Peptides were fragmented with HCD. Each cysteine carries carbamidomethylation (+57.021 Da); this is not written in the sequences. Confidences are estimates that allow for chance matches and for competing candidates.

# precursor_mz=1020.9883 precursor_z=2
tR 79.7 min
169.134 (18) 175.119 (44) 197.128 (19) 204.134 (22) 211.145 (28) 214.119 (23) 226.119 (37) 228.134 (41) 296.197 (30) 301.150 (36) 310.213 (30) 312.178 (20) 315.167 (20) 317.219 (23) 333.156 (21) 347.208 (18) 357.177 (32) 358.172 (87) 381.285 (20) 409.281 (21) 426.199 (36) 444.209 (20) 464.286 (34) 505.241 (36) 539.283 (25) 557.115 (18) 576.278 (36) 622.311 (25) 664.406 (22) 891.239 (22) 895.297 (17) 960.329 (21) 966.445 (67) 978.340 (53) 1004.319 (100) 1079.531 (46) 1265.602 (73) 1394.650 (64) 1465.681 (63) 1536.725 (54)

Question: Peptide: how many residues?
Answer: It has 17 residues.

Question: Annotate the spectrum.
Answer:
175.12 y1
226.12 b2-H2O
228.13 internal LGG
301.15 b3
312.18 y2
333.16 internal GGFA
358.17 b4
505.24 b5
576.28 b6
622.31 y4
966.45 y7
1079.53 y8
1265.60 y9
1394.65 y10
1465.68 y11
1536.73 y12

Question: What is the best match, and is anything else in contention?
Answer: (carb)-SLGGFAAEWLSQEYFHR
Reliability: very likely

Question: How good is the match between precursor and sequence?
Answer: Error in ppm: +6.4 (calculated m/z 1020.9818).

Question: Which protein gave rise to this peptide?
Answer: E3 ubiquitin-protein ligase RNF213 (RNF213, Q63HN8), residues 3274 to 3290.

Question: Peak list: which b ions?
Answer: b3, b4, b5 and b6.